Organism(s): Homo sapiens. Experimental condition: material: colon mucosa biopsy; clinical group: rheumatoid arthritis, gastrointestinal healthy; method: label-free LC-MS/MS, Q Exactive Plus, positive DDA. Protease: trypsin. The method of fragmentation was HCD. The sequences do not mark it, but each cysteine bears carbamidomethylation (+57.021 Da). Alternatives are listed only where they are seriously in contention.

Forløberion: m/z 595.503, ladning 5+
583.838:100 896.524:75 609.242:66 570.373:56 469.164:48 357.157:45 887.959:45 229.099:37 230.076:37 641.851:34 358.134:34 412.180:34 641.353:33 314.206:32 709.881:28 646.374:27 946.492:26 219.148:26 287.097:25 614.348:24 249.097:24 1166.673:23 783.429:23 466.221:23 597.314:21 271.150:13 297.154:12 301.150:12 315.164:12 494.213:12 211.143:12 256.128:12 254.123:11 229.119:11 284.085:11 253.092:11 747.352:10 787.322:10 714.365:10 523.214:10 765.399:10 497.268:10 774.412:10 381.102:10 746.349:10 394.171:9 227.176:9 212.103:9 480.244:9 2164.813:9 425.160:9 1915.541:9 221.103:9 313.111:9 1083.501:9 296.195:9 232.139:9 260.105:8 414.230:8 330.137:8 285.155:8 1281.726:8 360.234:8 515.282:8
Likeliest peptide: SLLSNVEGDNAVPMQHN[Deamidated]NRPTQPLKGR 90%
Elemental formula: C124H205N41O42S
Calculated monoisotopic mass: 2972.4887 Da
Share of listed intensity explained: 58%
Protein match: Carbonic anhydrase 1 (CA1, P00915)
Taxon: Homo sapiens
Observed mass: 2972.479 Da
Order taken from the database: S1-L3, S4-N5, E7-V12, P13-Q15, N18-R19, P20-Q22, P23-L24, G26-R27
Explained peaks: 583.838 -> y10^2, 896.524 -> y8, 609.242 -> PMQHN[Deamidated] internal, 570.373 -> y5, 357.157 -> PMQ internal, 887.959 -> y15^2, 641.851 -> y11^2 iso1, 358.134 -> GDNA internal, 641.353 -> y11^2, 314.206 -> b3, 709.881 -> y12^2, 287.097 -> GDN internal, 614.348 -> b6, 1166.673 -> y10, 597.314 -> b6-17, 297.154 -> LSN-18 internal, 301.150 -> SNV internal, 315.164 -> LSN internal, 494.213 -> PMQH internal, 765.399 -> y13-17^2, 497.268 -> b5-18, 1083.501 -> b11-17, 296.195 -> b3-18, 232.139 -> y2, 414.230 -> LSNV internal, 285.155 -> NAV internal, 360.234 -> y3, 515.282 -> b5